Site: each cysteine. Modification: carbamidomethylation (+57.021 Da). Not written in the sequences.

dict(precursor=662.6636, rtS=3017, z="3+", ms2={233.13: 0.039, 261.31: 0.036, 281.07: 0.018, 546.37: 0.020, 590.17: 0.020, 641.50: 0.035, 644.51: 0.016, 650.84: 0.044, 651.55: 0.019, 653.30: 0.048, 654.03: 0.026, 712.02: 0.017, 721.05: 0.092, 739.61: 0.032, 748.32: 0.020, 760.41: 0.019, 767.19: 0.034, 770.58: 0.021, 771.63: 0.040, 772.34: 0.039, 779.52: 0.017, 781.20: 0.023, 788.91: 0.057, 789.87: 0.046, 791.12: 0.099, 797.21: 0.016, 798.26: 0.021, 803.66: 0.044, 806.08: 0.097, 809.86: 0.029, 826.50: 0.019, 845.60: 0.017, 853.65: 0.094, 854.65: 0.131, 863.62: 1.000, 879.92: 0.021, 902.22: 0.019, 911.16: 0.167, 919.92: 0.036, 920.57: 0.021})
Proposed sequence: FLDGIYVSHKGFIVEDM[Oxidation] [0.99]
Modifications: oxidation on M17
Formula: C92H136N20O27S
Monoisotopic mass: 1984.9605 Da
Cleavages seen: 7 of 16
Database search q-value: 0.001
Residues the ladder does not order: G4-I5, Y6-I13, D16-M17
Matched peaks: 721.05: y12^2+, 806.08: y14^2+, 863.62: y15^2+, 919.92: y16^2+, 261.31: b2, 739.61: b13^2+, 788.91: b14^2+, 853.65: b15^2+, 854.65: y15-H2O^2+, 233.13: a2, 911.16: b16^2+ or y16-H2O^2+

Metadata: Organism: Saccharomyces cerevisiae. The peptides come from proteins digested with trypsin. The instrument was LTQ Orbitrap, and the fragmentation method was CID. Expect fragment mass errors of up to 0.5 m/z.